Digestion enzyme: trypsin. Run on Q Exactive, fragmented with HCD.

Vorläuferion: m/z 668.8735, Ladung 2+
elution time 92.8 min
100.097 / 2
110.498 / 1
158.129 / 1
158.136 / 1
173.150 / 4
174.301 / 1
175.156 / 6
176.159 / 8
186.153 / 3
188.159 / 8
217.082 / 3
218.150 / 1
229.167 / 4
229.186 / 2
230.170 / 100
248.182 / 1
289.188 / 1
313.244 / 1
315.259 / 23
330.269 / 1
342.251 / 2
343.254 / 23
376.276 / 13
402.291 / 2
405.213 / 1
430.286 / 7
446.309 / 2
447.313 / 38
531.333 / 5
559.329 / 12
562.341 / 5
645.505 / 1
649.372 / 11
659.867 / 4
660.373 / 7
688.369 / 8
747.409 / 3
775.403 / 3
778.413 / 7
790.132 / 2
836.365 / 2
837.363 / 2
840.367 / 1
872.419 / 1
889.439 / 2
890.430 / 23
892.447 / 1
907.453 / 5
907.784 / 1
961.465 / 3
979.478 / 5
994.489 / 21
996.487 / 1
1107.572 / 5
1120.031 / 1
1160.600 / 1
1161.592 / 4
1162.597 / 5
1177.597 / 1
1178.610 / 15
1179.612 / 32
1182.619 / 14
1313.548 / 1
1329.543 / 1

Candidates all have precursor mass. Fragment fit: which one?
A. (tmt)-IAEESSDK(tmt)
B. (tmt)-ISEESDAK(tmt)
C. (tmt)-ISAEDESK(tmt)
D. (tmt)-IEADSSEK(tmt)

(tmt)-ISEESDAK(tmt), labeled B.

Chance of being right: 99%
Interpreted peaks: int(SE) = 217.082, tag ion = 230.170, a1 = 315.259, b1 = 343.254, y1 = 376.276, a2 = 402.291, b2 = 430.286, y2 = 447.313, a3 = 531.333, b3 = 559.329, y3 = 562.341, y4 = 649.372, p-H2O++ = 659.867, a4 = 660.373, b4 = 688.369, a5 = 747.409, b5 = 775.403, y5 = 778.413, b6-H2O = 872.419, y6-H2O = 889.439, b6 = 890.430, y6 = 907.453, b7 = 961.465, y7 = 994.489